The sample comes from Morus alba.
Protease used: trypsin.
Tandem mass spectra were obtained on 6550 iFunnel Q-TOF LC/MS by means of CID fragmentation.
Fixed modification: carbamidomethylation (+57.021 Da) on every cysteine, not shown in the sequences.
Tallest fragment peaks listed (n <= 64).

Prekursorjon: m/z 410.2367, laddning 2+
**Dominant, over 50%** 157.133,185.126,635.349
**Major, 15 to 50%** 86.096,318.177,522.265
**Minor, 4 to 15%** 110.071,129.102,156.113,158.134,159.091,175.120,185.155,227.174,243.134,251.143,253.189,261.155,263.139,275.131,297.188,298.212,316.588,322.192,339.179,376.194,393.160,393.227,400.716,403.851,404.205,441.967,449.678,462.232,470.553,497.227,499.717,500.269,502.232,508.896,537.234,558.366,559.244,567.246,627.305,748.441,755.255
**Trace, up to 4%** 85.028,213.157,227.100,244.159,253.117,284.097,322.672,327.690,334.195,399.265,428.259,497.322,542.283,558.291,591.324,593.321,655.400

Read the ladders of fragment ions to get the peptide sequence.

The precursor ion at m/z 410.2367 carries charge 2+, so its neutral mass is 818.459 Da.

Stepping through the y ions from the C-terminus, beginning from water plus a proton (19.018):
y1 175.120: +156.102 = R
y2 322.192: +147.072 = F
y3 393.227: +71.035 = A
y4 522.265: +129.038 = E
y5 635.349: +113.084 = L/I
y6 748.441: +113.092 = L/I
From the end of the y ladder to the whole peptide (MH+): 71.03 = A

b ladder, read from the N-terminal end, beginning with a proton (1.007):
b2 185.126: +184.119 = a gap consistent with A + L/I
b3 298.212: +113.086 = L/I

Result: AILEAFR, 818.465 Da (calculated). These steps cannot tell L from I.

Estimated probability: 90%
Fragment ions: [(157.133, "a2"), (635.349, "y5"), (185.126, "b2"), (86.096, "L/I immonium"), (318.177, "y5++"), (522.265, "y4"), (243.134, "int. LE"), (227.174, "int. IL"), (175.120, "y1"), (393.227, "y3"), (298.212, "b3"), (322.192, "y2"), (748.441, "y6"), (376.194, "y3-NH3")]